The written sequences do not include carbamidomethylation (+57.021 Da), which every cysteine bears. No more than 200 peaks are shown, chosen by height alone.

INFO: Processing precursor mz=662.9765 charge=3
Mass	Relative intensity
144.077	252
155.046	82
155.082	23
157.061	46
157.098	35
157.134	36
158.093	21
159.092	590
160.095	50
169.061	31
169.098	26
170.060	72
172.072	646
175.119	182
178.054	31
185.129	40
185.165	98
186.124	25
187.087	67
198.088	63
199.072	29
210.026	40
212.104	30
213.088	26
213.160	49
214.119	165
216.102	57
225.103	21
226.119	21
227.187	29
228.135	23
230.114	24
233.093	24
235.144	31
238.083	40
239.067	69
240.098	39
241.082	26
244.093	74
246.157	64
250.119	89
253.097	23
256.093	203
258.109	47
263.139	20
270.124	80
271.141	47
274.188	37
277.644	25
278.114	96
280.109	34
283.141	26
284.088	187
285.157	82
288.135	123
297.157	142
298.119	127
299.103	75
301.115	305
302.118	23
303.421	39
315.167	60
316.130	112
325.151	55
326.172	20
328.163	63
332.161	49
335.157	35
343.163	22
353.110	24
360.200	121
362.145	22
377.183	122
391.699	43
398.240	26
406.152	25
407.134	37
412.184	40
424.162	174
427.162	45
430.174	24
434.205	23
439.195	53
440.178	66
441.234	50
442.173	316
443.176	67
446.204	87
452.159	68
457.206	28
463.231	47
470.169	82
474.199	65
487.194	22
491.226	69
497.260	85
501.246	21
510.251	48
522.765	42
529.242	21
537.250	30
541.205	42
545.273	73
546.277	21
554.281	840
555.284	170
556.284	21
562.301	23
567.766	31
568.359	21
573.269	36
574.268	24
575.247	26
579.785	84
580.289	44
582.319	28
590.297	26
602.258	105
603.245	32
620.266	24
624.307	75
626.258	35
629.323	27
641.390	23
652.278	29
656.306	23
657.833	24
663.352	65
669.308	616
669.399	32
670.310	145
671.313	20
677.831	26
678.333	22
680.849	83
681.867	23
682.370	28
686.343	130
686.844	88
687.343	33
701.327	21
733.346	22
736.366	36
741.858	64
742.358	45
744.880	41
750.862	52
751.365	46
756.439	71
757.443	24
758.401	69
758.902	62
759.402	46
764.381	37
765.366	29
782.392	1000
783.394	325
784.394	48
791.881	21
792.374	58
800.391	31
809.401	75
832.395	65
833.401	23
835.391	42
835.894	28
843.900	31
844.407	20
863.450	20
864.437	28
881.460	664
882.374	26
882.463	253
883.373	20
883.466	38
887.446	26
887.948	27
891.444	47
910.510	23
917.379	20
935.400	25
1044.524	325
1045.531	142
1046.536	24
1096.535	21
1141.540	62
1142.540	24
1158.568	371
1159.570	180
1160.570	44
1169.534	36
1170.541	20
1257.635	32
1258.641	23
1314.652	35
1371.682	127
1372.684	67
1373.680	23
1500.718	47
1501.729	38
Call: (carb)-QEWEGGVNYVIDGHNAR (confidence 85%)
Elemental formula: C85H123N27O29
Calculated mass: 1985.8980 Da
Intensity explained: 68%
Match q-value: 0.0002
Precursor neutral mass: 1985.908 Da
Order not fixed by the main ion series: none
Fragment annotation:
144.077,a1
157.098,int. GV
158.093,y1-NH3
159.092,immonium W
160.095,immonium W isotope
172.072,b1
175.119,y1
185.165,int. VI-CO
186.124,int. VN-CO
213.160,int. VI
214.119,int. VN
235.144,int. YV-CO
244.093,int. EGG
246.157,y2
250.119,int. NY-CO
263.139,int. YV
271.141,int. GVN
277.644,y5++
278.114,int. NY
284.088,b2-NH3
288.135,int. EW-CO
298.119,int. EW-H2O
301.115,b2
302.118,b2 isotope
316.130,int. EW
328.163,int. GGVN
335.157,y6++
343.163,int. EGGV
360.200,y3
377.183,int. VNY
391.699,y7++
430.174,int. WEGG
434.205,int. GVNY
441.234,y8++
470.169,b3-NH3
487.194,b3
497.260,y4
522.765,y9++
537.250,y5-NH3
554.281,y5
555.284,y5 isotope
556.284,y5 2nd isotope
579.785,y10++
580.289,y10++ isotope
629.323,y11++
652.278,y6-NH3
657.833,y12++
669.308,y6
670.310,y6 isotope
671.313,y6 2nd isotope
677.831,y13-NH3++
678.333,y13-NH3++ isotope
686.343,y13++
686.844,y13++ isotope
687.343,y13++ 2nd isotope
741.858,y14-H2O++
742.358,y14-H2O++ isotope
750.862,y14++
751.365,y14++ isotope
764.381,y7-H2O
765.366,y7-NH3
782.392,y7
783.394,y7 isotope
784.394,y7 2nd isotope
835.391,y15-NH3++
835.894,y15-NH3++ isotope
843.900,y15++
844.407,y15++ isotope
863.450,y8-H2O
864.437,y8-NH3
881.460,y8
882.463,y8 isotope
883.466,y8 2nd isotope
1044.524,y9
1045.531,y9 isotope
1046.536,y9 2nd isotope
1141.540,y10-NH3
1142.540,y10-NH3 isotope
1158.568,y10
1159.570,y10 isotope
1160.570,y10 2nd isotope
1257.635,y11
1258.641,y11 isotope
1314.652,y12
1371.682,y13
1372.684,y13 isotope
1373.680,y13 2nd isotope
1500.718,y14
1501.729,y14 isotope

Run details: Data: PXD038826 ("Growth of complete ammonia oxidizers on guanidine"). The sample is from Candidatus Nitrospira inopinata. Protein cleavage by trypsin. Instrument: Q Exactive HF, HCD.